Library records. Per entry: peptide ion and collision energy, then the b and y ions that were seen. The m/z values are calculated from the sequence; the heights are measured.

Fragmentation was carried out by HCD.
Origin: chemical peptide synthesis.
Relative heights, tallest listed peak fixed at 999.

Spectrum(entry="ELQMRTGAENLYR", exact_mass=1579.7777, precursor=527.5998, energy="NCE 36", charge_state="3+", mz_array=[175.119, 338.182, 380.195, 451.266, 540.283, 565.309, 605.803, 669.833, 694.352, 822.410, 923.458], intensity_array=[885, 293, 146, 147, 222, 413, 753, 999, 224, 153, 175], ann=["y(1)", "y(2)", "b(6)(2+)", "y(3)", "y(9)(2+)", "y(4)", "y(10)(2+)", "y(11)(2+)", "y(5)", "y(7)", "y(8)"])

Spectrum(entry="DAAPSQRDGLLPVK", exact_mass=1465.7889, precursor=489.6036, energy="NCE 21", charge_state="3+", mz_array=[147.113, 172.121, 187.071, 258.108, 343.234, 355.161, 449.279, 456.318, 506.246, 513.309, 556.825, 562.788, 605.351, 611.315, 626.424, 640.870, 676.388, 741.451], intensity_array=[6, 1, 254, 117, 14, 1, 3, 3, 1, 4, 28, 1, 999, 1, 4, 335, 7, 1], ann=["y(1)", "y(3)(2+)", "b(2)", "b(3)", "y(3)", "b(4)", "y(8)(2+)", "y(4)", "b(10)(2+)", "y(9)(2+)", "y(10)(2+)", "b(11)(2+)", "y(11)(2+)", "b(12)(2+)", "y(6)", "y(12)(2+)", "y(13)(2+)", "y(7)"])

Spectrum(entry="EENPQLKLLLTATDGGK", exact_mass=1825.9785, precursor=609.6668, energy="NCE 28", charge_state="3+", mz_array=[147.113, 259.092, 261.156, 325.161, 373.135, 376.183, 381.703, 476.759, 477.230, 533.301, 548.267, 558.835, 615.377, 640.366, 649.315, 679.406, 711.331, 727.932, 762.399, 783.922, 784.954, 839.426, 840.944, 849.475, 875.483, 952.510, 988.567, 1065.594, 1229.746], intensity_array=[91, 101, 190, 51, 45, 97, 36, 33, 269, 21, 410, 108, 41, 35, 999, 44, 30, 525, 616, 30, 291, 32, 35, 47, 165, 93, 84, 54, 31], ann=["y(1)", "b(2)", "y(3)", "y(7)(2+)", "b(3)", "y(4)", "y(8)(2+)", "b(8)(2+)", "y(5)", "b(9)(2+)", "y(6)", "y(11)(2+)", "y(12)(2+)", "b(11)(2+)", "y(7)", "y(13)(2+)", "b(6)", "y(14)(2+)", "y(8)", "b(14)(2+)", "y(15)(2+)", "b(7)", "b(16)(2+)", "y(16)(2+)", "y(9)", "b(8)", "y(10)", "b(9)", "y(12)"])

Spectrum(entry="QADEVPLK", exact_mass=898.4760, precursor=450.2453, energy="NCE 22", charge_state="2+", mz_array=[147.113, 200.103, 260.197, 315.130, 350.697, 357.250, 386.216, 444.173, 456.318, 543.241, 585.361, 700.388, 753.378, 771.425], intensity_array=[137, 54, 61, 3, 88, 999, 15, 12, 318, 18, 112, 303, 12, 85], ann=["y(1)", "b(2)", "y(2)", "b(3)", "y(6)(2+)", "y(3)", "y(7)(2+)", "b(4)", "y(4)", "b(5)", "y(5)", "y(6)", "b(7)", "y(7)"])

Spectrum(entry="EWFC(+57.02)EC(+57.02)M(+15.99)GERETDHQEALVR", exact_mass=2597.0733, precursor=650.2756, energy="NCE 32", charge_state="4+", mz_array=[175.119, 316.129, 426.738, 458.309, 484.251, 587.351, 616.277, 659.291, 677.347, 712.635, 715.410, 761.658, 770.379, 843.897, 923.912, 988.433], intensity_array=[169, 224, 323, 208, 81, 388, 382, 544, 98, 999, 358, 789, 162, 100, 150, 137], ann=["y(1)", "b(2)", "y(7)(2+)", "y(4)", "y(8)(2+)", "y(5)", "y(15)(3+)", "y(16)(3+)", "y(11)(2+)", "y(17)(3+)", "y(6)", "y(18)(3+)", "y(13)(2+)", "y(14)(2+)", "y(15)(2+)", "y(16)(2+)"])

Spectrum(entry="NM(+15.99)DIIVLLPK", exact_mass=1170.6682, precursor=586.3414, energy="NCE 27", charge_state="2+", mz_array=[147.113, 244.166, 262.086, 341.747, 357.250, 377.113, 398.289, 470.334, 490.197, 529.320, 569.402, 603.281, 682.486, 702.349, 795.570, 815.433, 910.597, 928.517, 1057.633], intensity_array=[58, 999, 552, 7, 326, 303, 5, 225, 216, 113, 407, 88, 743, 104, 350, 103, 706, 57, 19], ann=["y(1)", "y(2)", "b(2)", "y(6)(2+)", "y(3)", "b(3)", "y(7)(2+)", "y(4)", "b(4)", "y(9)(2+)", "y(5)", "b(5)", "y(6)", "b(6)", "y(7)", "b(7)", "y(8)", "b(8)", "y(9)"])